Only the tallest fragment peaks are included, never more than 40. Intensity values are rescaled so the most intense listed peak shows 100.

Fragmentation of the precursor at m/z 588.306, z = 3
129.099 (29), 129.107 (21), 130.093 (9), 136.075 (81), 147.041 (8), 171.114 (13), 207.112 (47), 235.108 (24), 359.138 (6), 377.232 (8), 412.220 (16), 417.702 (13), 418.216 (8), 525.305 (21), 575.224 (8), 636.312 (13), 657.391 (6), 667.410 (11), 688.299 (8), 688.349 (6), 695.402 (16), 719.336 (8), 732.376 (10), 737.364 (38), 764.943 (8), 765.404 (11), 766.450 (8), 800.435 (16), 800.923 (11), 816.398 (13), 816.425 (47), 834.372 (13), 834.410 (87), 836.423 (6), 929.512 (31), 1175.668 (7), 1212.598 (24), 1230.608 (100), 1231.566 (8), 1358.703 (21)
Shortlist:
1. YAGLKPGELPTC(+57.02)ESLK (near certain)
Modified residues: carbamidomethylation on C12
Calculated mass: 1761.8971 Da
Matched intensity: 72%
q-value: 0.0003
Species: Pan troglodytes
Precursor neutral mass: 1761.896 Da
Order not fixed by the main ion series: G3-L4, P6-E8, C12-K16
Ions assigned: 636.312 [y5], 737.364 [y6], 834.410 [y7], 417.702 [y7(2+)], 1230.608 [y11], 1358.703 [y12], 800.435 [y15(2+)], 235.108 [b2], 816.425 [b8], 929.512 [b9], 719.336 [y6-H2O], 816.398 [y7-H2O], 1212.598 [y11-H2O], 207.112 [a2], 171.114 [int. GL], 359.138 [int. PTC(+57.02)], 412.220 [int. KPGE], 688.299 [int. PTC(+57.02)ESL], 136.075 [imm. Y]

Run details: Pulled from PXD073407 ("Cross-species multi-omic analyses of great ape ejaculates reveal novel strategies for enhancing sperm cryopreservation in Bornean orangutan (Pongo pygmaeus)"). Species in the dataset: Pan troglodytes and Pongo pygmaeus. The sample: material: sperm cells. Proteolysis was carried out with trypsin. Spectrometer: Orbitrap Fusion.